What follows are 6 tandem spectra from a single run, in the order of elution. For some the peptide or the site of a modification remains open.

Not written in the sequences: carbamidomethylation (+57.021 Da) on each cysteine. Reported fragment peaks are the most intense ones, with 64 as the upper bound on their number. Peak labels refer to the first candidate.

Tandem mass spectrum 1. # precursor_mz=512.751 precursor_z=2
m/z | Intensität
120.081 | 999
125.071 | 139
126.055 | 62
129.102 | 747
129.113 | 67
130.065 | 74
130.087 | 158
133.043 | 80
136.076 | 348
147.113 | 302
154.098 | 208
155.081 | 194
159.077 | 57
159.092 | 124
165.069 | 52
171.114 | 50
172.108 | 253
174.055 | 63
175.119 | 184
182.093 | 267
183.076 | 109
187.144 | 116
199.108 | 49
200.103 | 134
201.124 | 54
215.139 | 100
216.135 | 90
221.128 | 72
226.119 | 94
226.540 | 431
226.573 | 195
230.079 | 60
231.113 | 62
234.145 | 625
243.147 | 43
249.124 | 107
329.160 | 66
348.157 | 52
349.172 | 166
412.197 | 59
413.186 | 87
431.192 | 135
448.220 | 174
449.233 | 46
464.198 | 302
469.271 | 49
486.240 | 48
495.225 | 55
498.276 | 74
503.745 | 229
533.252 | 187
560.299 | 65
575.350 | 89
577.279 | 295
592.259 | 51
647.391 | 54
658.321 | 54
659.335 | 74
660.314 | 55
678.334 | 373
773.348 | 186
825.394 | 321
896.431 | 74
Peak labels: [(147.113, "y(1) +K"), (234.145, "y(2) +S"), (349.172, "y(3) +D"), (464.198, "y(4) +D"), (577.279, "y(5) +I"), (678.334, "y(6) +T"), (825.394, "y(7) +F"), (896.431, "y(8) +A"), (200.103, "b(2) +QA"), (448.220, "b(4) +FT"), (129.102, "y(1)-18"), (130.087, "y(1)-17"), (216.135, "y(2)-18"), (660.314, "y(6)-18"), (182.093, "b(2)-18"), (183.076, "b(2)-17"), (329.160, "b(3)-18"), (431.192, "b(4)-17"), (658.321, "b(6)-18"), (773.348, "b(7)-18"), (172.108, "a(2)"), (503.745, "precursor-18^2+"), (187.144, "int TI-28"), (215.139, "int TI"), (221.128, "int FT-28"), (231.113, "int FT-18"), (249.124, "int FT"), (120.081, "imm(F)")]
Assignment: QAFTIDDSK
Match confidence: 0.99
Mods: none
Molecular formula: C44H69N11O17
Intensity explained: 65%
Bond coverage: 8 of 8
From protein: Transcriptional regulator with HTH domain and aminotransferase domain (Ferpe_0343, H9UAE1)
Precursor neutral mass: 1023.487 Da
Stretches of unproven order: none

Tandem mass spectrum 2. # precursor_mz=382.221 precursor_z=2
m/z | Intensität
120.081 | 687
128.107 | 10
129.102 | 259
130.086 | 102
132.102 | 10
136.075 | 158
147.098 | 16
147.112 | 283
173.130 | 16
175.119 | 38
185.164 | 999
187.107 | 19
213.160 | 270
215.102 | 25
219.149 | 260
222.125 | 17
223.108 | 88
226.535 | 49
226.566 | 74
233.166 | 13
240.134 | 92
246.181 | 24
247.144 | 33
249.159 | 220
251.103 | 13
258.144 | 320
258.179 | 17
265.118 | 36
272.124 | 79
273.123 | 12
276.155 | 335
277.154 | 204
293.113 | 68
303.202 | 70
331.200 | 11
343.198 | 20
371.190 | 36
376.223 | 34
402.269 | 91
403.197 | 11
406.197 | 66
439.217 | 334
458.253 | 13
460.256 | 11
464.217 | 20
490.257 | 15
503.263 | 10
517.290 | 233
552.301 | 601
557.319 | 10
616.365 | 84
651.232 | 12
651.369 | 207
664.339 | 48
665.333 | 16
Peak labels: [(147.112, "y(1) +K"), (246.181, "y(2) +V"), (303.202, "y(3) +G"), (402.269, "y(4) +V"), (616.365, "y(6) +VD"), (247.144, "b(2) +FV"), (129.102, "y(1)-18"), (130.086, "y(1)-17"), (219.149, "a(2)"), (272.124, "int DVG"), (371.190, "int VDVG"), (120.081, "imm(F)")]
Assignment: FVDVGVK
Match confidence: 0.90
Mods: none
Molecular formula: C36H58N8O10
Intensity explained: 30%
Bond coverage: 6 of 6
From protein: Peptidase family protein (Ferpe_1936, H9UEP2)
Precursor neutral mass: 762.427 Da
Stretches of unproven order: none

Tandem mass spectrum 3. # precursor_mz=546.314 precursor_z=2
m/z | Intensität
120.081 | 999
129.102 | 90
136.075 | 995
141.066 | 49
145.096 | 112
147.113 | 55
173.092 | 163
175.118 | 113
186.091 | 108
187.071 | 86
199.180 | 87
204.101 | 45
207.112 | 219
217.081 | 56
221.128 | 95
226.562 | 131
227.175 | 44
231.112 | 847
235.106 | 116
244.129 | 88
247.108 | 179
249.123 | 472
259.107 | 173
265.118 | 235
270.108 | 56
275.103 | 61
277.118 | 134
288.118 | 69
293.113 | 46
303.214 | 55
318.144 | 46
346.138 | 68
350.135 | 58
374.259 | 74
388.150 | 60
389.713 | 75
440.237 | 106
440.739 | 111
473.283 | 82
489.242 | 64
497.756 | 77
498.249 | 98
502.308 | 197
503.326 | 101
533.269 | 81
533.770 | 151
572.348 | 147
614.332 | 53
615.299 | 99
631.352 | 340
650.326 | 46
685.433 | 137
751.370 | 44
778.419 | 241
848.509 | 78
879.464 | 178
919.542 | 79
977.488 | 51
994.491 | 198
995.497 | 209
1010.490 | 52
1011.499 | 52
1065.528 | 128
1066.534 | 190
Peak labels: [(147.113, "y(1) +K"), (303.214, "y(2) +R"), (919.542, "y(8)"), (173.092, "b(2) +TA"), (244.129, "b(3) +A"), (129.102, "y(1)-18"), (145.096, "a(2)"), (120.081, "imm(F)")]
Assignment: TAAIEFGVRK
Match confidence: 0.35
Not ruled out: none of these, probability 0.65
Precursor neutral mass: 1090.613 Da

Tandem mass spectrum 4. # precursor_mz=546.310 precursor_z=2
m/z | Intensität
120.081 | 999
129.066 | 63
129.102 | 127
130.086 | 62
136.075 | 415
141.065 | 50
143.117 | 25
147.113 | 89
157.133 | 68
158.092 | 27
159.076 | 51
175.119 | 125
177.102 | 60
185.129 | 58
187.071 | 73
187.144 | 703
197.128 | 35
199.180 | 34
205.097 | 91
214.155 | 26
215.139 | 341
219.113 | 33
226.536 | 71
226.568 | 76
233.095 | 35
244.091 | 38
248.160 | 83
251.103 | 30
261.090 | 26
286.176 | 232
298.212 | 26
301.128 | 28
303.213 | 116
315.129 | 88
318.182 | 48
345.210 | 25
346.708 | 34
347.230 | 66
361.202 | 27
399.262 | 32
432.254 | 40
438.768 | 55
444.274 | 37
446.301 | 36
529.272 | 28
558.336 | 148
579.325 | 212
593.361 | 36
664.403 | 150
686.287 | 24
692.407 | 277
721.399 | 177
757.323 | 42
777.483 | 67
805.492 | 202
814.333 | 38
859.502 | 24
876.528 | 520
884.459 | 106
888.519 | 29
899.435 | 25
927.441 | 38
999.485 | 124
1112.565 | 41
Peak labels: [(147.113, "y(1) +K"), (248.160, "y(2) +T"), (347.230, "y(3) +V"), (446.301, "y(4) +V"), (593.361, "y(5) +F"), (664.403, "y(6) +A"), (777.483, "y(7) +I"), (187.071, "b(2) +AD"), (315.129, "b(3) +Q"), (129.102, "y(1)-18"), (130.086, "y(1)-17"), (888.519, "y(8)-17"), (444.274, "y(8)-18^2+"), (159.076, "a(2)"), (318.182, "int AFV"), (120.081, "imm(F)")]
Assignment: ADQIAFVVTK
Match confidence: 0.99
Mods: none
Molecular formula: C50H82N12O15
Intensity explained: 29%
Bond coverage: 8 of 9
From protein: Peptidase family protein (Ferpe_1345, H9UD29)
Precursor neutral mass: 1090.605 Da
Stretches of unproven order: A1-D2

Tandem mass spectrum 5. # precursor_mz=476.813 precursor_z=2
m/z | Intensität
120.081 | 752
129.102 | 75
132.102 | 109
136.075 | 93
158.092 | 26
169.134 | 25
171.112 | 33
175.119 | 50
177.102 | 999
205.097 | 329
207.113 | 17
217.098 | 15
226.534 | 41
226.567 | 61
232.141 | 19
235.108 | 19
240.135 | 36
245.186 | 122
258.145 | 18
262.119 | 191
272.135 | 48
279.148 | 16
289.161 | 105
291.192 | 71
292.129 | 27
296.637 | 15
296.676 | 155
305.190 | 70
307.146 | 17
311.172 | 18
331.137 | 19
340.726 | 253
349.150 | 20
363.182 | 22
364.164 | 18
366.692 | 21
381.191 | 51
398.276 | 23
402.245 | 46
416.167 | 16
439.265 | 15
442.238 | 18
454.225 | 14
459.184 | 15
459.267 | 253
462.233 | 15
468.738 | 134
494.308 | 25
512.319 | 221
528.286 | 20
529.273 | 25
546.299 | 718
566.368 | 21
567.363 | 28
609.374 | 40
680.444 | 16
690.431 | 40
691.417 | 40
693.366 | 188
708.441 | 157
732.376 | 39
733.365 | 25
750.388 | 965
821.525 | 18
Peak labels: [(132.102, "y(1) +L"), (245.186, "y(2) +I"), (171.112, "b(2) +LG"), (398.276, "b(4) +VK"), (512.319, "b(5) +N"), (609.374, "b(6) +P"), (305.190, "b(6)^2+"), (708.441, "b(7) +V"), (821.525, "b(8) +I"), (494.308, "b(5)-18"), (296.676, "b(6)-17^2+"), (690.431, "b(7)-18"), (691.417, "b(7)-17"), (680.444, "a(7)")]
Assignment: LGVKNPVIL
Match confidence: 0.85
Not ruled out: none of these, probability 0.15
Mods: none
Molecular formula: C45H81N11O11
Intensity explained: 15%
Bond coverage: 6 of 8
From protein: Lon protease (lon, H9UA14)
Precursor neutral mass: 951.611 Da
Stretches of unproven order: L1-G2, V3-K4

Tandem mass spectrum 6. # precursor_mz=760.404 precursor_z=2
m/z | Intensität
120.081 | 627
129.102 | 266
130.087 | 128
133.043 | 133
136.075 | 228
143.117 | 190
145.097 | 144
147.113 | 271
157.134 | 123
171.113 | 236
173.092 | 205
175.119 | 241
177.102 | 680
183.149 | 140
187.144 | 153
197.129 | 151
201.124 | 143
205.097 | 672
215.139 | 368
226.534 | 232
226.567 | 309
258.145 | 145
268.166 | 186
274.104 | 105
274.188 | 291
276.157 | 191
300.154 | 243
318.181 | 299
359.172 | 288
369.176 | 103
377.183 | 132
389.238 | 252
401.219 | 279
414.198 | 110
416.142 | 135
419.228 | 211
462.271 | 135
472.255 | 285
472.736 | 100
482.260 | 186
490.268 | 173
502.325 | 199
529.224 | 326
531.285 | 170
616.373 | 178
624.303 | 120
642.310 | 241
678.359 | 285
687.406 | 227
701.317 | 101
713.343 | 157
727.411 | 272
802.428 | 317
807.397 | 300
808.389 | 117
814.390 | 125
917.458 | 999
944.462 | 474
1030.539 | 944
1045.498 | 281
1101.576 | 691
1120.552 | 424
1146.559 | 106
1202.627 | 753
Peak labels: [(147.113, "y(1) +K"), (276.157, "y(2) +E"), (389.238, "y(3) +I"), (502.325, "y(4) +L"), (616.373, "y(5) +N"), (687.406, "y(6) +A"), (802.428, "y(7) +D"), (917.458, "y(8) +D"), (1030.539, "y(9) +I"), (1101.576, "y(10) +A"), (1202.627, "y(11) +T"), (205.097, "b(2) +GF"), (318.181, "b(3) +I"), (419.228, "b(4) +T"), (490.268, "b(5) +A"), (129.102, "y(1)-18"), (130.087, "y(1)-17"), (258.145, "y(2)-18"), (401.219, "b(4)-18"), (472.255, "b(5)-18"), (177.102, "a(2)"), (462.271, "a(5)"), (145.097, "int TA-28"), (173.092, "int TA"), (187.144, "int IT-28"), (197.129, "int IT-18"), (215.139, "int IT"), (300.154, "int AID"), (414.198, "int DANL"), (416.142, "int DDAN"), (120.081, "imm(F)")]
Assignment: GFITAIDDANLIEK
Match confidence: 0.99
Mods: none
Molecular formula: C68H110N16O23
Intensity explained: 60%
Bond coverage: 12 of 13
From protein: PpiC domain-containing protein (Ferpe_1477, H9UDF3)
Precursor neutral mass: 1518.793 Da
Stretches of unproven order: G1-F2

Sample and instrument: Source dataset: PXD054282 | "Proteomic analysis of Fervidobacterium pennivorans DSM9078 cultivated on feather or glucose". Sample source (organism): Fervidobacterium pennivorans DSM 9078. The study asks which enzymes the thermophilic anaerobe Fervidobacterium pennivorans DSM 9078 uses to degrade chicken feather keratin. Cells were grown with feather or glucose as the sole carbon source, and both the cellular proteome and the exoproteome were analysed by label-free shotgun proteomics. Sample details: strain: DSM 9078; genome: CP003260. Cleaved with trypsin. Mass spectrometer used: Orbitrap Exploris 480.